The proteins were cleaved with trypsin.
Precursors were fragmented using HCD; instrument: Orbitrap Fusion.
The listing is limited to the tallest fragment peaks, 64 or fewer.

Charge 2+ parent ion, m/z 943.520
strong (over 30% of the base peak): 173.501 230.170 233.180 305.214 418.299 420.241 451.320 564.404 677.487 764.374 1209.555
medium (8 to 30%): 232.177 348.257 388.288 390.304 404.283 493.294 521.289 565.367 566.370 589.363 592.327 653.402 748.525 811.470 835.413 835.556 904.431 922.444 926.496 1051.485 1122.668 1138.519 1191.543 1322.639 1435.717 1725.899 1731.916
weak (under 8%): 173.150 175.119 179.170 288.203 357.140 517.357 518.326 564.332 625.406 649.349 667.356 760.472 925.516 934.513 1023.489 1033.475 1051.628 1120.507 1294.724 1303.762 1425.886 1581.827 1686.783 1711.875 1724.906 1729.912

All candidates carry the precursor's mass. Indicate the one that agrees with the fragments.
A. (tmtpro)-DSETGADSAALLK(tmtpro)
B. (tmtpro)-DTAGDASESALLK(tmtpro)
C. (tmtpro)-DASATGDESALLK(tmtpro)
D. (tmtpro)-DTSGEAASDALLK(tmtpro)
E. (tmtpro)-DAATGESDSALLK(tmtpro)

Answer: B, (tmtpro)-DTAGDASESALLK(tmtpro). Matched b and y fragment ions: 9 for A, 20 for B, 13 for C, 11 for D and 11 for E.

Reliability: firm, 99%
Ions assigned:
451.320  y1
420.241  b1
305.214  whole tag
764.374  b5
564.404  y2
1209.555  b10
677.487  y3
521.289  b2
835.413  b6
1122.668  y8
592.327  b3
748.525  y4
1138.519  b9
922.444  b7
1051.485  b8
835.556  y5
1322.639  b11
1191.543  b10-H2O
493.294  a2
904.431  b7-H2O
1435.717  b12
1023.489  a8
1051.628  y7
564.332  a3
1120.507  b9-H2O
649.349  b4
1294.724  y10
934.513  prec-H2O(2+)
1033.475  b8-H2O